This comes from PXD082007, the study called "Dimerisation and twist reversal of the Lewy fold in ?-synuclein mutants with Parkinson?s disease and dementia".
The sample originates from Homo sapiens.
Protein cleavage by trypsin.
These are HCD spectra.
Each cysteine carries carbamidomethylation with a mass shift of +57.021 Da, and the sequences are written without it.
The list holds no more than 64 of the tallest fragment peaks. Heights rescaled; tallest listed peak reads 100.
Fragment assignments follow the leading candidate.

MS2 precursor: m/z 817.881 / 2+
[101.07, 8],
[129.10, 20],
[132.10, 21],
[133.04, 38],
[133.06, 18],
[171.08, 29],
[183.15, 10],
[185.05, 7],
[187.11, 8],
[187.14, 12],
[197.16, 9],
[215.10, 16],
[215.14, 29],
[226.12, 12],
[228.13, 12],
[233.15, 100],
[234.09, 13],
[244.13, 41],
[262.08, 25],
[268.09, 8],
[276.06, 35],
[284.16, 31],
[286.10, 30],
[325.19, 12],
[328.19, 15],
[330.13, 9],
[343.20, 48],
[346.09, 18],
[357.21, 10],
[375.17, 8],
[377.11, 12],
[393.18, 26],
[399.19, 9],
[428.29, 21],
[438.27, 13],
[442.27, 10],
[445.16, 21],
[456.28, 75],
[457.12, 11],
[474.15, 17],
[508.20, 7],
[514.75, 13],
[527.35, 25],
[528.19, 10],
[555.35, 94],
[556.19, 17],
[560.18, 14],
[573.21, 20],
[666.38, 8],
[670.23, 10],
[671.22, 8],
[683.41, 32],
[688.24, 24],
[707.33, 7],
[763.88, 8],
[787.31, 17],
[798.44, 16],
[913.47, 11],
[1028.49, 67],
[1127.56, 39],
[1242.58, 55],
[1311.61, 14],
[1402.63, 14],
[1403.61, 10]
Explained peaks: 233.15 [y2], 555.35 [b5], 456.28 [b4], 1028.49 [b9], 1242.58 [b11], 343.20 [b3], 244.13 [b2], 1127.56 [b10], 133.04 [imm. C(cam)], 276.06 [internal DC], 683.41 [b6], 215.14 [y2-H2O], 393.18 [y3], 262.08 [internal CT], 527.35 [a5], 132.10 [y1], 445.16 [internal DDDV], 428.29 [a4], 346.09 [internal DDD], 474.15 [internal QDDD], 215.10 [internal DV], 798.44 [b7], 328.19 [internal DVI], 514.75 [b9++], 438.27 [b4-H2O], 234.09 [internal CT-CO], 226.12 [b2-H2O], 228.13 [internal VQ], 325.19 [b3-H2O], 377.11 [internal DCT], 913.47 [b8], 330.13 [internal DDV], 375.17 [y3-H2O], 187.11 [internal DV-CO], 101.07 [imm. Q], 666.38 [b6-NH3], 508.20 [y4]
Peptide call: KDVIVQDDDVDCTL - confident
Mods: only the fixed ones
Chemical formula: C67H111N17O28S
Theoretical neutral mass: 1633.7505 Da
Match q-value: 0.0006
Observed mass: 1633.747 Da